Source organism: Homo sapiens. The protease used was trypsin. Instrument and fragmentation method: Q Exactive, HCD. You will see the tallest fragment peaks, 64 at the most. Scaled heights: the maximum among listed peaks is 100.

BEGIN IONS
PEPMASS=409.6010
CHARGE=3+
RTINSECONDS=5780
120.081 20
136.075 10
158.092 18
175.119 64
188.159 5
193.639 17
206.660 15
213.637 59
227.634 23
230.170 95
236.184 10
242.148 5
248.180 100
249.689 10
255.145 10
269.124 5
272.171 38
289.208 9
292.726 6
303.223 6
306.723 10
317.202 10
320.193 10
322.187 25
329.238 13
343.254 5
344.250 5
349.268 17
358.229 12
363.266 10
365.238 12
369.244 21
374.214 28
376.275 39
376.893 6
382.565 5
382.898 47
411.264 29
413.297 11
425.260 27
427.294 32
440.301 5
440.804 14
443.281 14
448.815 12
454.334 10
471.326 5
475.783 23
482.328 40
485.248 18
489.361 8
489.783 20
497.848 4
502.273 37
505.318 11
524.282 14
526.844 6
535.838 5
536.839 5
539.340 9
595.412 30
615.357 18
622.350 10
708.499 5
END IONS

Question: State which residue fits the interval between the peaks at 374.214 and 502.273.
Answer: They sit 128.059 apart, and that matches glutamine (Q) (residue mass 128.059).

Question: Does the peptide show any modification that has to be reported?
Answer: Yes, the peptide bears a TMT 6/10/11-plex tag on the N-terminus.

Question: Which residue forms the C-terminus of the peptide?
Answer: R, arginine.

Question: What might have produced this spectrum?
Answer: [TMT6plex]-RILIQAQR
Confidence in the match: very high, 98%
Could also be: nothing close

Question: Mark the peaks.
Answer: 175.12: y(1) | 374.21: y(3) | 502.27: y(4) | 615.36: y(5) | 193.64: b(1)++ | 306.72: b(3)++ | 363.27: b(4)++ | 427.29: b(5)++ | 526.84: b(7)++ | 158.09: y(1)-NH3 | 485.25: y(4)-NH3 | 482.33: b(2)-NH3 | 595.41: b(3)-NH3 | 708.50: b(4)-NH3 | 230.17: cleaved tag

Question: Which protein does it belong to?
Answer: Signal transducer and activator of transcription 2 (STAT2, P52630), residues 117 to 124.